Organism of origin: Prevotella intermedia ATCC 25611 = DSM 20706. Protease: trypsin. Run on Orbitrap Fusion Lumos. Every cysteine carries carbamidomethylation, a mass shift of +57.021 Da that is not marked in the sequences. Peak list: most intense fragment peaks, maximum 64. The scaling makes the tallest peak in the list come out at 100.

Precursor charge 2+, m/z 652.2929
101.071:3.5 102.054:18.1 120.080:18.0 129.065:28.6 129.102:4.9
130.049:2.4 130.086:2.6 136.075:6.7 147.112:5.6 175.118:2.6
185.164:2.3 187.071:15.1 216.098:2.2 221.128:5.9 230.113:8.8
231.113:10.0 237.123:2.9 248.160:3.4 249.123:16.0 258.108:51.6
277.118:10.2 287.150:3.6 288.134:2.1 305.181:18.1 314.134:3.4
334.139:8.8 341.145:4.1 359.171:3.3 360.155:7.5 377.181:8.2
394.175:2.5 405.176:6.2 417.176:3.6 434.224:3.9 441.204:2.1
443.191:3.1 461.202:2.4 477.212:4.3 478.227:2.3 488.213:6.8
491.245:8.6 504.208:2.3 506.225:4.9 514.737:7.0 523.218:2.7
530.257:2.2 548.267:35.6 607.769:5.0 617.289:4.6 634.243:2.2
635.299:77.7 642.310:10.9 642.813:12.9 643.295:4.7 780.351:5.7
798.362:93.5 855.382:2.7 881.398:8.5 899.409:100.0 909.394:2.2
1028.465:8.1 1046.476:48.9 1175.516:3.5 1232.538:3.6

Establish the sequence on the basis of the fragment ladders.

In neutral form, the 2+ precursor at m/z 652.2929 has a mass of 1302.571 Da.

y fragments, read from the C-terminus, starting with one water and one proton (19.018):
y1 147.112: +128.094 = K
y2 248.160: +101.048 = T
y3 305.181: +57.021 = G
y4 434.224: +129.043 = E
y5 491.245: +57.021 = G
y6 548.267: +57.022 = G
y7 635.299: +87.032 = S
y8 798.362: +163.063 = Y
y9 899.409: +101.047 = T
y10 1046.476: +147.067 = F
y11 1175.516: +129.040 = E
y12 1232.538: +57.022 = G
From the last y ion up to MH+: 71.04 = A

b series from the N-terminal end, starting value H+ (1.007):
b? 129.065: +128.058 = a gap that may be Q, or A + G (this step gives no order)
b? 258.108: +129.043 = E
b? 405.176: +147.068 = F
b? 506.225: +101.049 = T

Matched to AGEFTYSGGEGTK, 1302.573 Da calc.

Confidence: 99%
Marked peaks:
| m/z | ion |
|---|---|
| 147.112 | y1 |
| 248.160 | y2 |
| 305.181 | y3 |
| 434.224 | y4 |
| 491.245 | y5 |
| 548.267 | y6 |
| 635.299 | y7 |
| 798.362 | y8 |
| 899.409 | y9 |
| 1046.476 | y10 |
| 1175.516 | y11 |
| 1232.538 | y12 |
| 129.065 | b2 |
| 258.108 | b3 |
| 405.176 | b4 |
| 506.225 | b5 |
| 129.102 | y1-H2O |
| 130.086 | y1-NH3 |
| 530.257 | y6-H2O |
| 617.289 | y7-H2O |
| 780.351 | y8-H2O |
| 881.398 | y9-H2O |
| 441.204 | y9-H2O^2 |
| 1028.465 | y10-H2O |
| 514.737 | y10-H2O^2 |
| 607.769 | y12-H2O^2 |
| 488.213 | b5-H2O |
| 101.071 | a2 |
| 230.113 | a3 |
| 377.181 | a4 |
| 478.227 | a5 |
| 187.071 | int. GE |
| 221.128 | int. FT-CO |
| 231.113 | int. FT-H2O |
| 249.123 | int. FT |
| 277.118 | int. EF |
| 334.139 | int. GEF |
| 102.054 | imm E |
| 120.080 | imm F |
| 136.075 | imm Y |